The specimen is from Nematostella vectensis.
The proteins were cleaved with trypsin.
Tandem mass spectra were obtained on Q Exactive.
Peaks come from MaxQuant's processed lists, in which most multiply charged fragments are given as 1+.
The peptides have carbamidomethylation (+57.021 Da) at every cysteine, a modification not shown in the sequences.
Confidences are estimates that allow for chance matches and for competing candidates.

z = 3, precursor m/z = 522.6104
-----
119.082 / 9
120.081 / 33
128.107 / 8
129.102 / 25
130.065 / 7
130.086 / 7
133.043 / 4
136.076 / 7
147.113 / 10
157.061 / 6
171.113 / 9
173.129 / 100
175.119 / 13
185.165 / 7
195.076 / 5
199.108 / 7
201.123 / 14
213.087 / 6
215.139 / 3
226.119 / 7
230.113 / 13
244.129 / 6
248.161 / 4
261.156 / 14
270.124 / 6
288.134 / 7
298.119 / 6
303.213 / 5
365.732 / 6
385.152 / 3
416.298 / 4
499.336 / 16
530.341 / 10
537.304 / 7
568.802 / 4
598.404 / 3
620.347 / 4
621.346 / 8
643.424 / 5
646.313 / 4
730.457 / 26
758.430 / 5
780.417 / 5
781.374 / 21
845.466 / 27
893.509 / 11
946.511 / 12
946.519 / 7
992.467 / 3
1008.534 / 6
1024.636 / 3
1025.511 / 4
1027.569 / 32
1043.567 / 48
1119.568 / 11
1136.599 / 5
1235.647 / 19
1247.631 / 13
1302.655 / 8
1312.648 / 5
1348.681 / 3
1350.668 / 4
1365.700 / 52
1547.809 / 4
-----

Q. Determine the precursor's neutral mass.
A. Multiplying (m/z − 1.00728) by 3 gives a neutral mass of 1564.809 Da.

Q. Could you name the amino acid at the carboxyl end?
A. It is lysine (K).

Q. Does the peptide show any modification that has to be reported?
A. No modification to report.

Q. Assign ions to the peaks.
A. 147.113 -> y1 +K; 261.156 -> y2 +N; 537.304 -> y4 +YI; 893.509 -> y7 +LKD; 1008.534 -> y8 +D; 1136.599 -> y9 +Q; 568.802 -> y9(2+); 1365.700 -> y11 +TQ; 201.123 -> b2 +SI; 129.102 -> y1-H2O; 130.086 -> y1-NH3; 244.129 -> y2-NH3; 1119.568 -> y9-NH3; 1247.631 -> y10-NH3; 1348.681 -> y11-NH3; 173.129 -> a2; 136.076 -> Imm-Y

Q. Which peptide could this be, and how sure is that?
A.
#1 SITQQDLKDYINK: 99%